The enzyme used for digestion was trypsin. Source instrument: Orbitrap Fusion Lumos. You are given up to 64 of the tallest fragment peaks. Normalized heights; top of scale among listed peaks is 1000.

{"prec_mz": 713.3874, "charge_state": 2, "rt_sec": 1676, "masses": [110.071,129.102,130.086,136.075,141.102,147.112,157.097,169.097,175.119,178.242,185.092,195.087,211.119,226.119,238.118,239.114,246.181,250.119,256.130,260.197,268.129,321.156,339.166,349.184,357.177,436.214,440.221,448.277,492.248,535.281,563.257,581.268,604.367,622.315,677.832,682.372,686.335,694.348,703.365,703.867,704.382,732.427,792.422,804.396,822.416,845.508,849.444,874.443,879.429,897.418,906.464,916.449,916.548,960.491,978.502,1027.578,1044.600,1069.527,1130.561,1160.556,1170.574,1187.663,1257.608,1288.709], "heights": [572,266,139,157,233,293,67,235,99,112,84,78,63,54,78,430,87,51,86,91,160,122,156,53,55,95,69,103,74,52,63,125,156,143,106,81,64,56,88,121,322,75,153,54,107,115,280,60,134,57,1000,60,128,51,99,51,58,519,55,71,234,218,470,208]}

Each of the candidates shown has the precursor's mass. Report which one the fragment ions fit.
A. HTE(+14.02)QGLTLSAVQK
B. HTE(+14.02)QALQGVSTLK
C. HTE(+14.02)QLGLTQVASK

B, namely HTE(+14.02)QALQGVSTLK. How many b and y ions does each candidate match? 6 for A, 17 for B and 6 for C.

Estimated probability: 90%
Annotation: {"H immonium": 110.07, "y1-H2O": 129.10, "y1-NH3": 130.09, "y1": 147.11, "GV internal": 157.10, "a2": 211.12, "b2": 239.11, "y2": 260.20, "b6-NH3++": 339.17, "b8++": 440.22, "y4": 448.28, "b5-H2O": 563.26, "b5": 581.27, "y6": 604.37, "b6": 694.35, "parent-H2O++": 704.38, "y7": 732.43, "b7-H2O": 804.40, "b7": 822.42, "y8": 845.51, "b8": 879.43, "y9": 916.55, "b9-H2O": 960.49, "b9": 978.50, "y10-NH3": 1027.58, "y10": 1044.60, "y11": 1187.66, "y12": 1288.71}